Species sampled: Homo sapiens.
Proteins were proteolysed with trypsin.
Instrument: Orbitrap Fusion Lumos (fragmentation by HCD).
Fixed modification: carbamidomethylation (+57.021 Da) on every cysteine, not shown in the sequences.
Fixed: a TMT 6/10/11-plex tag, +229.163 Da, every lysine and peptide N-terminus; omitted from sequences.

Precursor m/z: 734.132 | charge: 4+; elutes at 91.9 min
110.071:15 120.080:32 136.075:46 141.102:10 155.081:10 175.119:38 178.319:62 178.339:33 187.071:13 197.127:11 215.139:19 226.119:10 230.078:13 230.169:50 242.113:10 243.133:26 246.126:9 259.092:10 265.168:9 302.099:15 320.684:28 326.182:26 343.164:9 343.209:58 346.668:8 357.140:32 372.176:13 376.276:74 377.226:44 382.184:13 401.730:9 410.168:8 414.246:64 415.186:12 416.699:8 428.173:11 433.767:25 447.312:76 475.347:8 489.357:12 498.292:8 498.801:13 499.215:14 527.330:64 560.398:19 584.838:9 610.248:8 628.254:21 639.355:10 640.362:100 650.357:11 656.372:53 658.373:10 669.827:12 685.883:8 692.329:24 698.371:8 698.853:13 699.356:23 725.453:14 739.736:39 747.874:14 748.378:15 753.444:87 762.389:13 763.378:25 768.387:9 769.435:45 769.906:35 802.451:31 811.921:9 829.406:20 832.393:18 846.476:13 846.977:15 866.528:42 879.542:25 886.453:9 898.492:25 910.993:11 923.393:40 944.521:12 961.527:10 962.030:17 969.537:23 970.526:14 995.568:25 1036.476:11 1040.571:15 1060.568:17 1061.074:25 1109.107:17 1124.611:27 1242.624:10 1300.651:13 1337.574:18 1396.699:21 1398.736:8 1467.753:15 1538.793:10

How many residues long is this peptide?
It contains 27 residues.

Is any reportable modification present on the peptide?
Negative.

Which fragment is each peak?
175.12: y1 | 226.12: internal-AGP | 230.17: intact tag | 242.11: internal-PGS | 326.18: y3-NH3 | 343.21: y3 | 357.14: internal-PGSD | 372.18: internal-LEE | 414.25: y4 | 499.22: internal-PGSDAA | 527.33: y5 | 639.36: y6-NH3 | 640.36: b5 | 656.37: y6 | 698.85: y14++ | 725.45: a6 | 753.44: b6 | 866.53: b7 | 898.49: y8 | 969.54: y9 | 995.57: b8 | 1040.57: y10 | 1124.61: b9 | 1242.62: y12 | 1396.70: y14 | 1467.75: y15

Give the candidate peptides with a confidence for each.
#1 GAGPQLLEELDNAPGSDAAELELAPAR: confident, 99%

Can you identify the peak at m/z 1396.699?
The ion at m/z 1396.699 is y14, corresponding to the last 14 residues (PGSDAAELELAPAR), charge 1+.

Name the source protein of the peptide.
Zinc finger HIT domain-containing protein 2 (ZNHIT2, Q9UHR6), residues 134 to 160.

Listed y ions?
y1, y3, y4, y5, y6, y8, y9, y10, y12, y14 and y15.

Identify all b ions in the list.
b5, b6, b7, b8 and b9.